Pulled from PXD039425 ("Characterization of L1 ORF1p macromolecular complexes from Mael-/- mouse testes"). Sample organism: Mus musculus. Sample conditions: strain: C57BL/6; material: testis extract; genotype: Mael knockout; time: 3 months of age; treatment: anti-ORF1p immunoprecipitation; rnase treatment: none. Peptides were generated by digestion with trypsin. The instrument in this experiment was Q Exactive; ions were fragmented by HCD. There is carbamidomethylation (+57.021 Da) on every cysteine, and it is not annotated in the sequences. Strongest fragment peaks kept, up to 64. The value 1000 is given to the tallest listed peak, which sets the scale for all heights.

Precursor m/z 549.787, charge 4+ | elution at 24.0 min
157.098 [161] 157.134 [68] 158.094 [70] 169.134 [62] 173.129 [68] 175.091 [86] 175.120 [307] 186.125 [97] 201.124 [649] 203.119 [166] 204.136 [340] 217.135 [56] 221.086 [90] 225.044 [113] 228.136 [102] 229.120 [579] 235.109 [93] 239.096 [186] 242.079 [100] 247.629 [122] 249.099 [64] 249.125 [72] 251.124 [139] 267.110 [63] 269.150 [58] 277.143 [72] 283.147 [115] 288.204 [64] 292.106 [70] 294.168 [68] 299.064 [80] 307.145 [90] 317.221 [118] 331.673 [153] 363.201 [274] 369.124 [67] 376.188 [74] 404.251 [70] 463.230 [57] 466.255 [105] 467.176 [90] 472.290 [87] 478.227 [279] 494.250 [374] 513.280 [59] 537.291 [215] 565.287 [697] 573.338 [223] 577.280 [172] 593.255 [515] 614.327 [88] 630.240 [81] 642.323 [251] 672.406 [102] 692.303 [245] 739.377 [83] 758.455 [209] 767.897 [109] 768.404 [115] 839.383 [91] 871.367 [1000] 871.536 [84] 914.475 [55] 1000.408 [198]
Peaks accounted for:
b5: 565.29
b4: 494.25
y2: 204.14
a5: 537.29
b6^2+: 331.67
b4^2+: 247.63
y3: 317.22
b5^2+: 283.15
y14^2+ M+1: 768.40
y14^2+: 767.90
a4: 466.26
y2-18: 186.13
internal-PLQRED: 739.38
b2-17: 277.14
y4: 404.25
b2: 294.17
Proposed peptides: {"HRAEAPPLQREDSGTFSLGK": 0.90}
Bond coverage: 7 of 19; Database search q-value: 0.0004; Protein match: Interferon-inducible double-stranded RNA-dependent protein kinase activator A (Prkra, Q9WTX2); Precursor neutral mass: 2195.119 Da